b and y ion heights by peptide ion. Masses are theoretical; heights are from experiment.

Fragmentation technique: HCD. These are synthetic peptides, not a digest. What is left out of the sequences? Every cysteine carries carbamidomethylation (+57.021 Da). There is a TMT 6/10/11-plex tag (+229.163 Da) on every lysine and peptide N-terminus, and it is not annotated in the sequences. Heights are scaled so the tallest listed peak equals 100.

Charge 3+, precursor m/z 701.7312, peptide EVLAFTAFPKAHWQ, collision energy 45
mz 147.076 abund 12 [y(1)]
mz 333.156 abund 15 [y(2)]
mz 359.213 abund 87 [b(1)]
mz 458.281 abund 100 [b(2)]
mz 470.215 abund 7 [y(3)]
mz 541.252 abund 2 [y(4)]
mz 571.365 abund 88 [b(3)]
mz 642.402 abund 100 [b(4)]
mz 781.971 abund 2 [b(10)++]
mz 789.471 abund 24 [b(5)]
mz 890.518 abund 11 [b(6)]
mz 898.510 abund 1 [y(5)]
mz 961.556 abund 5 [b(7)]
mz 995.562 abund 5 [y(6)]
mz 1108.624 abund 2 [b(8)]

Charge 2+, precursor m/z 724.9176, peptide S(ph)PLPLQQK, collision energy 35
mz 376.276 abund 27 [y(1)]
mz 397.169 abund 82 [b(1)]
mz 421.768 abund 24 [y(5)++]
mz 504.334 abund 23 [y(2)]
mz 526.837 abund 4 [y(7)++]
mz 607.305 abund 21 [b(3)]
mz 632.393 abund 20 [y(3)]
mz 745.477 abund 6 [y(4)]
mz 817.442 abund 4 [b(5)]
mz 842.530 abund 100 [y(5)]
mz 945.501 abund 2 [b(6)]
mz 955.614 abund 5 [y(6)]
mz 1052.667 abund 61 [y(7)]

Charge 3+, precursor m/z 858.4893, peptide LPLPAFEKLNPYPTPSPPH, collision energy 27
mz 156.077 abund 15 [y(1)]
mz 253.130 abund 11 [y(2)]
mz 343.254 abund 36 [b(1)]
mz 350.182 abund 100 [y(3)]
mz 437.214 abund 3 [y(4)]
mz 534.267 abund 19 [y(5)]
mz 553.391 abund 5 [b(3)]
mz 677.929 abund 5 [b(8)++]
mz 721.481 abund 1 [b(5)]
mz 732.367 abund 13 [y(7)]
mz 734.471 abund 11 [b(9)++]
mz 788.938 abund 3 [y(12)++]
mz 791.492 abund 32 [b(10)++]
mz 853.459 abund 7 [y(13)++]
mz 921.550 abund 48 [b(12)++]
mz 992.484 abund 7 [y(9)]
mz 997.592 abund 2 [b(7)]
mz 1011.038 abund 4 [y(16)++]
mz 1020.600 abund 31 [b(14)++]
mz 1106.526 abund 2 [y(10)]
mz 1112.643 abund 63 [b(16)++]
mz 1116.107 abund 21 [y(18)++]
mz 1209.696 abund 3 [b(18)++]

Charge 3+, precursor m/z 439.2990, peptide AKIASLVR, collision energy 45
mz 175.119 abund 100 [y(1)]
mz 274.187 abund 7 [y(2)]
mz 301.207 abund 13 [b(1)]
mz 329.736 abund 23 [b(2)++]
mz 386.278 abund 30 [b(3)++]
mz 387.271 abund 7 [y(3)]
mz 421.797 abund 51 [b(4)++]
mz 465.313 abund 36 [b(5)++]
mz 474.303 abund 10 [y(4)]
mz 508.345 abund 5 [y(7)++]
mz 545.341 abund 13 [y(5)]
mz 658.425 abund 11 [y(6)]

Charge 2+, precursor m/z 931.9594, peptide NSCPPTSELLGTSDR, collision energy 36
mz 175.119 abund 57 [y(1)]
mz 290.146 abund 3 [y(2)]
mz 344.213 abund 47 [b(1)]
mz 377.178 abund 3 [y(3)]
mz 431.245 abund 39 [b(2)]
mz 478.226 abund 7 [y(4)]
mz 535.247 abund 17 [y(5)]
mz 591.276 abund 100 [b(3)]
mz 636.825 abund 17 [y(12)++]
mz 648.331 abund 8 [y(6)]
mz 688.329 abund 9 [b(4)]
mz 761.415 abund 21 [y(7)]
mz 886.429 abund 10 [b(6)]
mz 890.458 abund 6 [y(8)]
mz 973.461 abund 7 [b(7)]
mz 977.490 abund 8 [y(9)]
mz 1078.537 abund 3 [y(10)]
mz 1102.504 abund 24 [b(8)]
mz 1175.590 abund 19 [y(11)]
mz 1215.588 abund 12 [b(9)]
mz 1272.643 abund 88 [y(12)]
mz 1328.672 abund 10 [b(10)]
mz 1432.674 abund 14 [y(13)]
mz 1519.706 abund 15 [y(14)]
mz 1688.800 abund 14 [b(14)]

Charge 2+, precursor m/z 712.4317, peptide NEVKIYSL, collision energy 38
mz 132.102 abund 2 [y(1)]
mz 219.134 abund 6 [y(2)]
mz 344.213 abund 33 [b(1)]
mz 382.197 abund 2 [y(3)]
mz 465.295 abund 100 [b(4)++]
mz 473.256 abund 64 [b(2)]
mz 476.307 abund 2 [y(6)++]
mz 521.837 abund 89 [b(5)++]
mz 572.324 abund 38 [b(3)]
mz 603.368 abund 79 [b(6)++]
mz 646.884 abund 39 [b(7)++]
mz 852.539 abund 18 [y(5)]
mz 929.582 abund 4 [b(4)]
mz 951.608 abund 11 [y(6)]
mz 1042.666 abund 2 [b(5)]
mz 1080.650 abund 8 [y(7)]

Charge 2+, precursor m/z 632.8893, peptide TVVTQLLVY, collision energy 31
mz 182.081 abund 5 [y(1)]
mz 281.150 abund 12 [y(2)]
mz 430.286 abund 4 [b(2)]
mz 529.355 abund 18 [b(3)]
mz 630.402 abund 7 [b(4)]
mz 758.461 abund 100 [b(5)]
mz 871.545 abund 84 [b(6)]
mz 984.629 abund 36 [b(7)]

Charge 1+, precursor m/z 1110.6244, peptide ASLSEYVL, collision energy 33
mz 301.207 abund 21 [b(1)]
mz 388.239 abund 38 [b(2)]
mz 501.323 abund 35 [b(3)]
mz 588.355 abund 33 [b(4)]
mz 717.398 abund 100 [b(5)]
mz 880.461 abund 83 [b(6)]
mz 979.530 abund 43 [b(7)]

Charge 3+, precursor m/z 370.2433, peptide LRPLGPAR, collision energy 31
mz 172.108 abund 10 [y(3)++]
mz 175.119 abund 50 [y(1)]
mz 200.619 abund 5 [y(4)++]
mz 246.156 abund 6 [y(2)]
mz 250.181 abund 42 [b(2)++]
mz 298.708 abund 2 [b(3)++]
mz 305.687 abund 12 [y(6)++]
mz 343.209 abund 26 [y(3)]
mz 343.254 abund 18 [b(1)]
mz 355.250 abund 5 [b(4)++]
mz 383.760 abund 48 [b(5)++]
mz 400.230 abund 100 [y(4)]
mz 432.287 abund 19 [b(6)++]
mz 467.805 abund 34 [b(7)++]
mz 499.355 abund 3 [b(2)]
mz 513.314 abund 25 [y(5)]
mz 610.367 abund 56 [y(6)]
mz 766.514 abund 3 [b(5)]